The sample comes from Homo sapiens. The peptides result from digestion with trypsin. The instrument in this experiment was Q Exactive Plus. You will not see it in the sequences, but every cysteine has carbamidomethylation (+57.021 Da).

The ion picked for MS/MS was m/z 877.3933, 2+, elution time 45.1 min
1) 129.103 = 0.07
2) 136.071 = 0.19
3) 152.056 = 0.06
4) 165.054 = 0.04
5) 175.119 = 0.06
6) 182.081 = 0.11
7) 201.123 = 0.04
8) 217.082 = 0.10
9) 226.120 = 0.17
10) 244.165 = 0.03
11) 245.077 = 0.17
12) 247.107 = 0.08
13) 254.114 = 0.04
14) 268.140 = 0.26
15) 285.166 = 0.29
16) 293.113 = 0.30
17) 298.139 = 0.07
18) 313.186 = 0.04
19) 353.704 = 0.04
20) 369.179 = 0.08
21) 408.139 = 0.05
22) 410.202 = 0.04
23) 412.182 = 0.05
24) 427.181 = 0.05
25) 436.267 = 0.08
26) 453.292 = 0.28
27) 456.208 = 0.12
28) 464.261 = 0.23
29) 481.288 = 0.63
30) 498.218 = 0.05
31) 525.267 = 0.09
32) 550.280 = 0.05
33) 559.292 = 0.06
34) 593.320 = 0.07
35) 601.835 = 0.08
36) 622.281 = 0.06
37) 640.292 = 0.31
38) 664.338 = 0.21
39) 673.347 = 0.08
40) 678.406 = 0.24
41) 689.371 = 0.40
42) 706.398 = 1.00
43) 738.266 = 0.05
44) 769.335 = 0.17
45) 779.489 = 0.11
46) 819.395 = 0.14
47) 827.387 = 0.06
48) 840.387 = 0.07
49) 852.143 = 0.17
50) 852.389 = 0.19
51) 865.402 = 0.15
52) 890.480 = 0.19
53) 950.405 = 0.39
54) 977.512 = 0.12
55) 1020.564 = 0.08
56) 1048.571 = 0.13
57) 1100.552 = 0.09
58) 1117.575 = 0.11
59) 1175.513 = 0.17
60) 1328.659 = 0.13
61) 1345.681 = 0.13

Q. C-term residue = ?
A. Tyrosine (Y).

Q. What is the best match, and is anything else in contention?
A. QRPVPQPSSAS[Phospho]LDEY
P(correct): 0.85
Other candidates: QRPVPQPSS[Phospho]ASLDEY (0.10)

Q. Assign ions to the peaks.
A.
- b6, 706.398
- b4, 481.288
- b6-17, 689.371
- y9-98, 950.405
- y2-18, 293.113
- b2, 285.166
- a4, 453.292
- b2-17, 268.140
- a6, 678.406
- b4-17, 464.261
- b8, 890.480
- int. PQ, 226.120
- y11-98, 1175.513
- int. DE, 245.077
- b13-98, 1345.681
- b9, 977.512
- b11-98, 1117.575
- y1, 182.081
- int. DE-28, 217.082
- b13-98(2+), 673.347
- b11-98(2+), 559.292
- y3-18, 408.139
- int. PQPS, 410.202

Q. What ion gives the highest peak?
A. m/z 706.398, ion b6, the first 6 residues (QRPVPQ), charge 1+.